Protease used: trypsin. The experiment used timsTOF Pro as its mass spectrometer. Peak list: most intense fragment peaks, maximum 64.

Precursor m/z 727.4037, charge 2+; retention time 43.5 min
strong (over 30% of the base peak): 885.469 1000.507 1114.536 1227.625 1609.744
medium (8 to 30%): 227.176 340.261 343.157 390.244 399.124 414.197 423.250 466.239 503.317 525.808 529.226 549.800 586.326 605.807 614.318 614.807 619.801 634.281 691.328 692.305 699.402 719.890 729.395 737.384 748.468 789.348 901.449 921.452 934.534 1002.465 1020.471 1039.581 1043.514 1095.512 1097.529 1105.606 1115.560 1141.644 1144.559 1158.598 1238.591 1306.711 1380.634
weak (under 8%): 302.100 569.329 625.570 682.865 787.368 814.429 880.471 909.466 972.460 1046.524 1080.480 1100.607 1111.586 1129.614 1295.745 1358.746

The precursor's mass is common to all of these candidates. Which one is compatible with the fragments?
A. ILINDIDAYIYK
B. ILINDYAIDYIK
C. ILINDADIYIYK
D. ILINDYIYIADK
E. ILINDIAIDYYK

ILINDADIYIYK, listed as C. Count the b and y ions that match: 9 for A, 8 for B, 11 for C, 8 for D and 8 for E.

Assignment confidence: confident
Peak annotations: 1114.536: y9; 1227.625: y10; 1000.507: y8; 885.469: y7; 586.326: y4; 340.261: b3; 614.318: y10(2+); 227.176: b2; 699.402: y5; 414.197: int(INDA); 1097.529: y9-NH3; 605.807: y10-NH3(2+); 737.384: b7-H2O; 569.329: b5; 302.100: int(DAD); 814.429: y6